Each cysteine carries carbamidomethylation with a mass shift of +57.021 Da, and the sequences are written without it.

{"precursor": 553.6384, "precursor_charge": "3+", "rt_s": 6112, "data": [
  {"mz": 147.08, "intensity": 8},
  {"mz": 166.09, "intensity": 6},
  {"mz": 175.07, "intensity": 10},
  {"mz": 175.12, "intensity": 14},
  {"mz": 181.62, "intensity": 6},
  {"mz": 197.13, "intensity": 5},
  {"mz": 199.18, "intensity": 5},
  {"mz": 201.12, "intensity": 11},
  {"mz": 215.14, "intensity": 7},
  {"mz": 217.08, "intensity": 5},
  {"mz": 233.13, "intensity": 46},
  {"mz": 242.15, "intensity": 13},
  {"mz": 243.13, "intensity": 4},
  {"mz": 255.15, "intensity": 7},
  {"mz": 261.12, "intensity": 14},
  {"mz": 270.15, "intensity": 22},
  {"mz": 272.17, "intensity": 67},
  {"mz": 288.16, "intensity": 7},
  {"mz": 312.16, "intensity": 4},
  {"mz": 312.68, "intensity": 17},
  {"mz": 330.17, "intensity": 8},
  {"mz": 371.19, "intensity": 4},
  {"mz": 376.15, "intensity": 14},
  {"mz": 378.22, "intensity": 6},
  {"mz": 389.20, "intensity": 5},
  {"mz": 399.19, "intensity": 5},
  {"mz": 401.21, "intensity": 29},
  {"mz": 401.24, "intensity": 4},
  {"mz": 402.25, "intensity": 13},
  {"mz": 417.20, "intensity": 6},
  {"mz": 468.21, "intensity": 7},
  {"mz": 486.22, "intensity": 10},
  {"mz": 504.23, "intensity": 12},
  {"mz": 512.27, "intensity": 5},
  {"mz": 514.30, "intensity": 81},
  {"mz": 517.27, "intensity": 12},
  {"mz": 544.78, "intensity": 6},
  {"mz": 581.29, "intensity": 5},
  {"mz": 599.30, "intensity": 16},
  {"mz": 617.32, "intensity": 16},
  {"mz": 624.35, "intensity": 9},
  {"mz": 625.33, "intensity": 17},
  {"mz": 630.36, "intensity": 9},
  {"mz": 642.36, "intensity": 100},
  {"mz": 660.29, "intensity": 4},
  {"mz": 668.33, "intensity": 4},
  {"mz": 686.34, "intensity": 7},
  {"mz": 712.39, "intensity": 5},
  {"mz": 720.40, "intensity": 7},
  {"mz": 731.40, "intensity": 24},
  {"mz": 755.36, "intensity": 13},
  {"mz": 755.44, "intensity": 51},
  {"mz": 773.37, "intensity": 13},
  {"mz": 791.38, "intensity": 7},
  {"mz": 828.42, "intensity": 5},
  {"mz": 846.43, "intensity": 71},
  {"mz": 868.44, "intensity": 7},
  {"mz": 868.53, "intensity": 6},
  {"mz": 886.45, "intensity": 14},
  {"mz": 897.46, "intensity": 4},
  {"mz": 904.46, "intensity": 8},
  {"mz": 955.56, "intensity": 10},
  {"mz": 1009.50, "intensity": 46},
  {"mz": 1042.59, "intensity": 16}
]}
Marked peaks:
175.12	y1
272.17	y2
401.21	y3
514.30	y4
642.36	y5
755.44	y6
378.22	y6²⁺
868.53	y7
955.56	y8
1042.59	y9
175.07	b2
288.16	b3
389.20	b4
504.23	b5
617.32	b6
791.38	b8
904.46	b9
255.15	y2-NH3
624.35	y5-H2O
625.33	y5-NH3
312.68	y5-H2O²⁺
270.15	b3-H2O
371.19	b4-H2O
486.22	b5-H2O
599.30	b6-H2O
686.34	b7-H2O
773.37	b8-H2O
886.45	b9-H2O
147.08	a2
197.13	int. LT-H2O
201.12	int. SL
215.14	int. LT
217.08	int. TD
242.15	int. LQ
243.13	int. IE
312.16	int. LTD-H2O
330.17	int. LTD
401.24	int. ISSL
417.20	int. SLTD
Top hit: SSLTDISSLLQIEPR
Confidence in the match: 99%
Other candidates: none
Mods: none; Formula: C71H123N19O26; Intensity explained: 66%; Bonds covered: 13 of 14; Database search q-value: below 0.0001; Order taken from the database: none

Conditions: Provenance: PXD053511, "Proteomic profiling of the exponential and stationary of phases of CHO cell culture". In terms of species, the sample is from Cricetulus griseus. Recorded for this sample: strain: CHO-K1GS (non-antibody producing); material: cell pellet; medium: CD FortiCHO with 4 mM L-glutamine; treatment: cycloheximide before harvest; dose: 100 µg/ml for 5 min; time: 96 h (exponential phase). Proteins were proteolysed with trypsin. Spectra from Orbitrap Eclipse, fragmentation method HCD.